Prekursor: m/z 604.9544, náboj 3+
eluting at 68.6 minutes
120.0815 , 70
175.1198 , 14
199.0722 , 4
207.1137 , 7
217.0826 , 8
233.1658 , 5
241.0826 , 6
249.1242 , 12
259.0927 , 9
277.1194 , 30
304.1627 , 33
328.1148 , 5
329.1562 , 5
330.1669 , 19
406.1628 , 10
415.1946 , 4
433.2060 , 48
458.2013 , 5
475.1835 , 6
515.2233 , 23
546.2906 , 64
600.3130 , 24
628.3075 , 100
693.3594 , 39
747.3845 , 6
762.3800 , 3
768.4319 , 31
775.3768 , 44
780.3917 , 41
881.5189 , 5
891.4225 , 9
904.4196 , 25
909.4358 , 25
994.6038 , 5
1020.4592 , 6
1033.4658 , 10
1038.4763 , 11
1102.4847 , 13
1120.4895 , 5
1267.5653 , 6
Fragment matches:
y1 175.12
y2 304.16
y3 433.21
y4 546.29
y5 693.36
y6 780.39
y7 909.44
y8 1038.48
b3 329.16
b4 458.20
b5 515.22
b6 628.31
b7 775.38
b8 904.42
b9 1033.47
b10 1120.49
b11 1267.57
y3-H2O 415.19
y6-H2O 762.38
y7-H2O 891.42
y8-H2O 1020.46
b10-H2O 1102.48
a6 600.31
a7 747.38
int. ES-H2O 199.07
int. ES 217.08
int. EE-H2O 241.08
int. FE-CO 249.12
int. EE 259.09
int. FE 277.12
int. FEE 406.16
immonium F 120.08
First choice: RGDEGIFEESFIEER
Estimated confidence: 99%
PTMs: none
Share of listed intensity explained: 90%
Bond coverage: 12 of 14
Protein: Sorting nexin-12 (SNX12, Q9UMY4)
Location: 105-119
Order not shown by the fragments: R1-D3

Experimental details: Taxon: Homo sapiens. These are HCD spectra.